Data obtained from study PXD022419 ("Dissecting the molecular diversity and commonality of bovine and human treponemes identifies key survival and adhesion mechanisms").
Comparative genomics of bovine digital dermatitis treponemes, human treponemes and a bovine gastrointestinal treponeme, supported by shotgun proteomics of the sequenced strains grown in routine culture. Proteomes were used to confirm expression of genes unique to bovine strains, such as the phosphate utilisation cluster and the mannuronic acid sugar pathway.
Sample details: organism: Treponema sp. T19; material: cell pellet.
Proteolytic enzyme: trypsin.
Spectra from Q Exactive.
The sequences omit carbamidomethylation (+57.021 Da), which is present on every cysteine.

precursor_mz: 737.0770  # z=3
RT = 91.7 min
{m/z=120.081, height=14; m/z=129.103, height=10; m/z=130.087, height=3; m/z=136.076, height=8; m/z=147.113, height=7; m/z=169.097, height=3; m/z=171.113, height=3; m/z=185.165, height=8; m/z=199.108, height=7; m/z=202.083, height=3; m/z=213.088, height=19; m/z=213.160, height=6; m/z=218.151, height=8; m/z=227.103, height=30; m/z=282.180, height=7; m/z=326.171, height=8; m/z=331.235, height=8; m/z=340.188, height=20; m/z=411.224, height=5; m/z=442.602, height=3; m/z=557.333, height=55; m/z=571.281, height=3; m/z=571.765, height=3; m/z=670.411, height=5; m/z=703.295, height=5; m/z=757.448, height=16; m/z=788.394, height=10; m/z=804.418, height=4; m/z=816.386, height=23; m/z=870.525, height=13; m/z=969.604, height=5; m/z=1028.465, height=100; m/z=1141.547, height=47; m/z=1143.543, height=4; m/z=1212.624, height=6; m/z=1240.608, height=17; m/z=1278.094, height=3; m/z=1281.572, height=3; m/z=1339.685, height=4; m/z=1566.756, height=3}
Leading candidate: NSTDREIPDLVVLSIPEIAK, very high, 99%
Chemical formula: C97H165N25O33
Calculated monoisotopic mass: 2208.2002 Da
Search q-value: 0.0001
Protein match: Flagellar biosynthesis protein FlhA (flhA, A0AA87TEL3)
Observed mass: 2208.209 Da
Stretches of unproven order: N1-S2, T3-E6, P8-D9, P16-E17
Identified fragments:
{m/z=120.081, height=14, assignment=unknown; m/z=129.103, height=10, assignment=y1-H2O; m/z=130.087, height=3, assignment=y1-NH3; m/z=136.076, height=8, assignment=unknown; m/z=147.113, height=7, assignment=y1; m/z=169.097, height=3, assignment=unknown; m/z=171.113, height=3, assignment=unknown; m/z=185.165, height=8, assignment=internal LV-CO; m/z=199.108, height=7, assignment=internal PE-CO; m/z=202.083, height=3, assignment=b2; m/z=213.088, height=19, assignment=internal PD; m/z=213.160, height=6, assignment=internal LV; m/z=218.151, height=8, assignment=y2; m/z=227.103, height=30, assignment=internal PE; m/z=282.180, height=7, assignment=unknown; m/z=326.171, height=8, assignment=internal IPD; m/z=331.235, height=8, assignment=y3; m/z=340.188, height=20, assignment=internal EIP; m/z=411.224, height=5, assignment=internal PEIA; m/z=442.602, height=3, assignment=unknown; m/z=557.333, height=55, assignment=y5; m/z=571.281, height=3, assignment=b10^2; m/z=571.765, height=3, assignment=unknown; m/z=670.411, height=5, assignment=y6; m/z=703.295, height=5, assignment=b6; m/z=757.448, height=16, assignment=y7; m/z=788.394, height=10, assignment=a7; m/z=804.418, height=4, assignment=unknown; m/z=816.386, height=23, assignment=b7; m/z=870.525, height=13, assignment=y8; m/z=969.604, height=5, assignment=y9; m/z=1028.465, height=100, assignment=b9; m/z=1141.547, height=47, assignment=b10; m/z=1143.543, height=4, assignment=unknown; m/z=1212.624, height=6, assignment=a11; m/z=1240.608, height=17, assignment=b11; m/z=1278.094, height=3, assignment=unknown; m/z=1281.572, height=3, assignment=unknown; m/z=1339.685, height=4, assignment=b12; m/z=1566.756, height=3, assignment=unknown}